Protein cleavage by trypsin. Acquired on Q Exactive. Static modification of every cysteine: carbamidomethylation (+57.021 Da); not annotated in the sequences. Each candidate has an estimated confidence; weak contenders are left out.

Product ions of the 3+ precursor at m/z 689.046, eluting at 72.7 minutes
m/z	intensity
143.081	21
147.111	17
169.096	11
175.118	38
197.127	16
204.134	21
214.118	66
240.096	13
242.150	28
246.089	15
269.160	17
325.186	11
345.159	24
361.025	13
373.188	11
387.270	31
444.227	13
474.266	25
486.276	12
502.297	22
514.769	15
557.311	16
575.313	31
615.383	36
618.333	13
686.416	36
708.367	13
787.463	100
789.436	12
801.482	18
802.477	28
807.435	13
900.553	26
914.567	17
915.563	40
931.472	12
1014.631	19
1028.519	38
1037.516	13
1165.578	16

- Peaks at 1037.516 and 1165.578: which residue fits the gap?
  A difference of 128.062 is observed; it matches glutamine (Q), residue mass 128.059.

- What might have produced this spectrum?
  LQVEHTVTEQITAIDIVR, almost certain, 99%

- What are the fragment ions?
  787.463 -> y7, 175.118 -> y1, 615.383 -> y5, 686.416 -> y6, 387.270 -> y3, 242.150 -> b2, 900.553 -> y8, 502.297 -> y4, 1165.578 -> b10, 807.435 -> b7, 708.367 -> b6, 1037.516 -> b9

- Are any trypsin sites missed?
  None were missed.